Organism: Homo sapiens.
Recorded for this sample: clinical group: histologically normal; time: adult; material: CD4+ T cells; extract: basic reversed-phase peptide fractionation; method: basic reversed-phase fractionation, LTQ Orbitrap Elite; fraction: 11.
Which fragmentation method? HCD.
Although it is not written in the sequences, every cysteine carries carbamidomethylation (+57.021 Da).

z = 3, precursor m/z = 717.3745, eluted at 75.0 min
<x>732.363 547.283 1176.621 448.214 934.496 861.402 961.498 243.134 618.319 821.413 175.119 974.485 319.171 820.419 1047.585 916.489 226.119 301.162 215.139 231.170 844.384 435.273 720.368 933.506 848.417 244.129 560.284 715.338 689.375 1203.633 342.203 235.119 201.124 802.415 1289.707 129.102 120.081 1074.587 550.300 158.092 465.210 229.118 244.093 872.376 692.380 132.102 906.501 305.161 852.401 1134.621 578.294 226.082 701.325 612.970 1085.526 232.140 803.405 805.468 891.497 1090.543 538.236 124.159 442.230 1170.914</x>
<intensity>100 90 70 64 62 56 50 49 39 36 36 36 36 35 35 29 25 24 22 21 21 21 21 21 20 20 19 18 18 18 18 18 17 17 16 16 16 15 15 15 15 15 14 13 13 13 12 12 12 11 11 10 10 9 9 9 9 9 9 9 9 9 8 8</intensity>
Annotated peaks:
175.119,y1
232.140,y2
319.171,y3
448.214,y4
547.283,y5
618.319,y6
732.363,y7
861.402,y8
974.485,y9
244.129,b2
720.368,b6
821.413,b7
934.496,b8
1047.585,b9
1176.621,b10
1289.707,b11
802.415,b14++
158.092,y1-NH3
301.162,y3-H2O
715.338,y7-NH3
844.384,y8-NH3
1085.526,y10-H2O
226.119,b2-H2O
803.405,b7-H2O
906.501,a8
201.124,VE-CO internal
215.139,TL internal
226.082,EN-H2O internal
229.118,VE internal
235.119,PH internal
243.134,LE internal
244.093,EN internal
465.210,PHET internal
578.294,PHETL internal
Candidate peptides:
#1 (+43.01)-SLLPHETLLEIENAVESGR (confidence 99%)
Modified residues: carbamylation on the N-terminus
Intensity explained: 68%
Cleavages seen: 14 of 18
Organism: Homo sapiens
Observed mass: 2149.102 Da
Stretches of unproven order: S1-L2, L3-E6